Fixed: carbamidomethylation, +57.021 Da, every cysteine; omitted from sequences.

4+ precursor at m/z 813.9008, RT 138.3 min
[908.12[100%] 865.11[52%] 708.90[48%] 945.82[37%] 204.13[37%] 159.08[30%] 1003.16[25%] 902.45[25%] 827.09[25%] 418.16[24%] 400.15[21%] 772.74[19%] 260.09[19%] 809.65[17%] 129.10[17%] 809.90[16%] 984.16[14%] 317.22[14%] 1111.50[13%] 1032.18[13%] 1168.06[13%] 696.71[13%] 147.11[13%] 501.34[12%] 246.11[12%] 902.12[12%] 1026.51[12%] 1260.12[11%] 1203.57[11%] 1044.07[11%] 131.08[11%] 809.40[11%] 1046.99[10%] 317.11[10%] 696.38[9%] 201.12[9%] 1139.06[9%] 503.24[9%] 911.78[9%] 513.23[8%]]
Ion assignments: [(129.10, "y1-H2O+"), (131.08, "a2+"), (147.11, "y1+"), (159.08, "b2+"), (201.12, "int. LS"), (204.13, "y2+"), (246.11, "b3+"), (260.09, "int. SGD"), (317.11, "int. GSGD"), (317.22, "y3+"), (400.15, "b5-H2O+"), (418.16, "b5+"), (501.34, "y5+"), (513.23, "b6-H2O+"), (696.38, "y19+++"), (696.71, "y19+++ M+1"), (772.74, "y21+++"), (809.40, "precursor-H2O++++"), (809.65, "precursor-NH3++++"), (809.90, "precursor-NH3++++ M+1"), (827.09, "y22+++"), (865.11, "y23+++"), (908.12, "y24+++"), (945.82, "y25+++"), (984.16, "y26+++"), (1003.16, "y27+++"), (1032.18, "y28+++"), (1044.07, "y19++")]
Top candidate: TGSGDIENYNDATQ[Deamidated]VRDCRLSGLLDLALGK (70%) / TGSGDIENYN[Deamidated]DATQVRDCRLSGLLDLALGK (10%) / TGSGDIEN[Deamidated]YNDATQVRDCRLSGLLDLALGK (10%)

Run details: Sampled organism(s): Homo sapiens. Conditions of this sample: material: stimulated saliva; extract: LysC and trypsin digest; method: nano-LC C18 reversed phase, Q Exactive HF, top12 DDA HCD. The proteins were cleaved with trypsin. Fragmentation type: HCD.